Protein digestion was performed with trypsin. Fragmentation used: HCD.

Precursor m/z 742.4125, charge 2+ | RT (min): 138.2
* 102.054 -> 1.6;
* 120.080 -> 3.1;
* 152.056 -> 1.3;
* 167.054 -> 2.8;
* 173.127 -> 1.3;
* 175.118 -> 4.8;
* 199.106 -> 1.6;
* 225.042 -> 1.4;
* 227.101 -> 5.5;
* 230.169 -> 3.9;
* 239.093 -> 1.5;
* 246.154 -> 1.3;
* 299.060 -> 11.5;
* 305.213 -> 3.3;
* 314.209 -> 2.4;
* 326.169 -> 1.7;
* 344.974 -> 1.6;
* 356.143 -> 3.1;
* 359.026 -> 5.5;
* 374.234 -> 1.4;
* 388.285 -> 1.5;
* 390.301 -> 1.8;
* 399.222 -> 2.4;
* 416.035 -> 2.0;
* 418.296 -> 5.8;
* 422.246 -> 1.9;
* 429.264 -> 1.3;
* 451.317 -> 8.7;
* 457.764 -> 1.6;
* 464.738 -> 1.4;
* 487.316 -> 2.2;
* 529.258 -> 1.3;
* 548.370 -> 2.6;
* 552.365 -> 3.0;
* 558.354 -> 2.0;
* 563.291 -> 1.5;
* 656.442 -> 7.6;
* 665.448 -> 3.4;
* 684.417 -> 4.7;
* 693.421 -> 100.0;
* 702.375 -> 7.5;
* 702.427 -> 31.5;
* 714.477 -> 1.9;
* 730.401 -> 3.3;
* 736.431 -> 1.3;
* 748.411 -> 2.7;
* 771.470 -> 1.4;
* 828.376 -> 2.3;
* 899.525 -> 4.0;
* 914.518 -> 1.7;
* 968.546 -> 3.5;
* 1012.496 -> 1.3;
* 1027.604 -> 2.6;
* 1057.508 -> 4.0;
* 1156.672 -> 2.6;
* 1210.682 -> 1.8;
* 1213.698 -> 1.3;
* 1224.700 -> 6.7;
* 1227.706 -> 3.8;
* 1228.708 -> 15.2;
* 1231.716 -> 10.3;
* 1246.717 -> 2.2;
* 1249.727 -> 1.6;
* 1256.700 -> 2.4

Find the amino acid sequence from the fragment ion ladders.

The precursor ion at m/z 742.4125 carries charge 2+, so its neutral mass is 1482.810 Da.

Reading the y ions from the C-terminus, with water plus a proton (19.018) as the start:
y1 175.118: +156.100 = R
y2 246.154: +71.036 = A
y(n) 656.442: +410.288 = an open gap
y(n) 771.470: +115.028 = D
y(n) 899.525: +128.055 = Q
Spacing between the final y ion and MH+: 584.29 = an open gap

b series, read from the N-terminus, starting from a proton (1.007):
b1 418.296: +417.289 = L/I with the terminal +304.21
b(n) 828.376: +410.080 = an open gap
b(n) 1012.496: +184.120 = possibly A + L/I

Between the cleavages of b 418.296 and y 899.525, by the precursor mass: 167.00 = S(+79.97)
Between the cleavages of b 1012.496 and y 246.154, by the precursor mass: 226.18 = perhaps L/I + L/I

Partial sequence: (+304.21)-LS(+79.97)QD[gap 184.120][gap 226.18]AR. Any L could be I.

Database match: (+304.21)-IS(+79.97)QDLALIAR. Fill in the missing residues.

184.120: LA, 184.121 by calculation
226.18: LI, 226.168 by calculation
Peptide mass: 1482.813 Da (calculated).

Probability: 99%
Identified fragments: 175.118 y1; 246.154 y2; 656.442 y6; 771.470 y7; 899.525 y8; 418.296 b1; 828.376 b4; 1012.496 b6; 968.546 y9-H3PO4; 487.316 b2-H3PO4; 730.401 b4-H3PO4; 914.518 b6-H3PO4; 1027.604 b7-H3PO4; 390.301 a1; 693.421 parent-H3PO4 2+; 305.213 intact tag